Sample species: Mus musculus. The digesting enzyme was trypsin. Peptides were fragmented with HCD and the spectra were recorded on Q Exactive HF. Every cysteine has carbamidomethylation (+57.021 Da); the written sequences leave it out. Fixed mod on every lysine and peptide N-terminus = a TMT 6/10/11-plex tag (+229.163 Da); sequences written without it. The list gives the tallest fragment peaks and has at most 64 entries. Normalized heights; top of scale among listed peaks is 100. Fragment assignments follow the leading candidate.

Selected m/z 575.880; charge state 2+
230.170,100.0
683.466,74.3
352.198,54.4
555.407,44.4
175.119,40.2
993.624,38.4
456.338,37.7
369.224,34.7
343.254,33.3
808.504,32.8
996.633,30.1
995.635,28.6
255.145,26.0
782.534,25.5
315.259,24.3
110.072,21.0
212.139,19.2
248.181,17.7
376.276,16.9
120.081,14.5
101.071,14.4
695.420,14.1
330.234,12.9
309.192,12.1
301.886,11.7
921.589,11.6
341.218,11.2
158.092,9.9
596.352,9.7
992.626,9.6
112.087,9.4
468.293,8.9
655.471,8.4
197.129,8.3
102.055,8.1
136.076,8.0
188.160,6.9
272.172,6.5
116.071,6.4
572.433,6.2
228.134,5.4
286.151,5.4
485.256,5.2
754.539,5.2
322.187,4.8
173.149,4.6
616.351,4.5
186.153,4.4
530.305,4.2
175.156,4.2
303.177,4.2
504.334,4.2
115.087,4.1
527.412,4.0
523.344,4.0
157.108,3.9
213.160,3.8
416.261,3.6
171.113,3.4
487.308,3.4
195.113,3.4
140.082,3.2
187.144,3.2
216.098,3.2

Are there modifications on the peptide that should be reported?
Modifications to report: none.

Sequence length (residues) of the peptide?
Length: 8 residues.

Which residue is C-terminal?
Arginine [R].

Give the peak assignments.
- y(1) +R, 175.119
- y(2) +P, 272.172
- y(3) +P, 369.224
- y(4) +V, 468.293
- y(5) +Q, 596.352
- y(6) +V, 695.420
- y(7) +L, 808.504
- b(1) +I, 343.254
- b(2) +L, 456.338
- b(3) +V, 555.407
- b(4) +Q, 683.466
- b(5) +V, 782.534
- y(1)-H2O, 157.108
- y(1)-NH3, 158.092
- y(2)-NH3, 255.145
- y(3)-NH3, 352.198
- a(1), 315.259
- a(3), 527.412
- a(4), 655.471
- a(5), 754.539
- int PP, 195.113
- int VP, 197.129
- int LV, 213.160
- int VQ, 228.134
- int LVQ, 341.218
- imm. Q, 101.071
- imm. R-NH3, 112.087
- whole tag, 230.170

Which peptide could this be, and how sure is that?
ILVQVPPR
Probability correct: 99%

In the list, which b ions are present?
b1, b2, b3, b4 and b5.

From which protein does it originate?
Obscurin (Obscn, A2AAJ9), residues 7051 to 7058.